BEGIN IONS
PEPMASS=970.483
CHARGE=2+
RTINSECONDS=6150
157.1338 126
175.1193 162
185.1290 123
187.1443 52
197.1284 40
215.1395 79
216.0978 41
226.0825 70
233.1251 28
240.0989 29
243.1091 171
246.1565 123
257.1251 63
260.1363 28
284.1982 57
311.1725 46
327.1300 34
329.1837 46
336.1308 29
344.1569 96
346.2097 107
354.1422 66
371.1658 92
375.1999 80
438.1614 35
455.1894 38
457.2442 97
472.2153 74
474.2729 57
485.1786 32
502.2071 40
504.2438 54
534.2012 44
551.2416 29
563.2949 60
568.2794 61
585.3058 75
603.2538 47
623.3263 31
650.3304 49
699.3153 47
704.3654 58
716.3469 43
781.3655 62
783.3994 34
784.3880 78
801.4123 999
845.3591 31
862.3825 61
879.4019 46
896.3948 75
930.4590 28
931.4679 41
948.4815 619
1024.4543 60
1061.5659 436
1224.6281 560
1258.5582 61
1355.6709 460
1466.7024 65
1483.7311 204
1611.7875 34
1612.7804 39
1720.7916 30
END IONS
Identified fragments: 801.4123: y7+, 948.4815: y8+, 1224.6281: y10+, 1355.6709: y11+, 1061.5659: y9+, 1483.7311: y12+, 243.1091: internal NQ, 175.1193: y1+, 246.1565: y2+, 457.2442: b4+, 344.1569: internal TNQ, 371.1658: internal NQQ, 375.1999: y3+, 215.1395: b2+, 784.3880: y7-NH3+, 585.3058: b5+, 472.2153: internal TNQQ, 1466.7024: y12-NH3+, 257.1251: internal QQ, 862.3825: b7-NH3+, 568.2794: b5-NH3+, 704.3654: y6+, 504.2438: y4+, 187.1443: a2+, 699.3153: b6-NH3+, 329.1837: b3+, 311.1725: b3-H2O+, 879.4019: b7+, 716.3469: b6+, 216.0978: internal TN, 197.1284: b2-H2O+, 502.2071: internal NQQM, 1612.7804: y13+ isotope, 1611.7875: y13+, 783.3994: y7-H2O+
First choice: ITNQQMYLFPSLEEAR (confident, 99%)
Formula: C86H134N22O27S | Backbone bonds with an ion: 13 of 15 | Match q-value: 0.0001 | Precursor neutral mass: 1938.951 Da | Residues whose order the peaks leave open: I1-T2, S11-L12

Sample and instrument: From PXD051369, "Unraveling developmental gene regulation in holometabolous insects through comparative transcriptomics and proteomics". The biological material was derived from Bombyx mori. Sample conditions: material: whole animal; time: egg, freshly laid (white); stage: egg. Enzyme used for proteolysis: trypsin. Run on Orbitrap Exploris 480, fragmented with HCD.